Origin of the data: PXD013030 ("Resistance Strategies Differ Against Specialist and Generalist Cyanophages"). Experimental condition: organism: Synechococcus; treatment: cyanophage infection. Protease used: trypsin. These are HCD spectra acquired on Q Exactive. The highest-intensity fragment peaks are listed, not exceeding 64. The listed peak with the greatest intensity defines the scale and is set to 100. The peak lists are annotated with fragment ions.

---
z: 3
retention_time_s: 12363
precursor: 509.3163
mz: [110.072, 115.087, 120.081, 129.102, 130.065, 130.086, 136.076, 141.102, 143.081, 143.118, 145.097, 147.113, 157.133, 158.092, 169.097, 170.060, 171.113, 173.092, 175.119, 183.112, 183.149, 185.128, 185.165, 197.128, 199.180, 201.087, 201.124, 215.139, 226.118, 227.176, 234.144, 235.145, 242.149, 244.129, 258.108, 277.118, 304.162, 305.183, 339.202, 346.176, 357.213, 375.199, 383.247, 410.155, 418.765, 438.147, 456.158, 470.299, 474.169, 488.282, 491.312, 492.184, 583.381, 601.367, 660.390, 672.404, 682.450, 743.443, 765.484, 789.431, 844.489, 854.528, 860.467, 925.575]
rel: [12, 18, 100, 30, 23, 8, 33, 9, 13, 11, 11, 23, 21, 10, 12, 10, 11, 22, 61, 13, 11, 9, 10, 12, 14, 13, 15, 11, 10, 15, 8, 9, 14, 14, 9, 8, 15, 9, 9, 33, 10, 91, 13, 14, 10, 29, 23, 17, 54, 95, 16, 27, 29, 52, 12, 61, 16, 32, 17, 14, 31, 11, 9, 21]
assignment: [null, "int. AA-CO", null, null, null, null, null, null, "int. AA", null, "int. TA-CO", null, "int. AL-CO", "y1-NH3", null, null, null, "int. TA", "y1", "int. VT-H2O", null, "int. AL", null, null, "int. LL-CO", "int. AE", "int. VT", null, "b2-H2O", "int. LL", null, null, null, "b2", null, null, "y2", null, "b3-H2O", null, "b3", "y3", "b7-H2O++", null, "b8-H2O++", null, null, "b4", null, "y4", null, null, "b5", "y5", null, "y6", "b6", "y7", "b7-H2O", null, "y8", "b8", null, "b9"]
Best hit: DKLLLVTAALLAER
Estimated confidence: 70%
Other candidates: DKLLIVTAALLAER - 30%
Observed mass: 1524.927 Da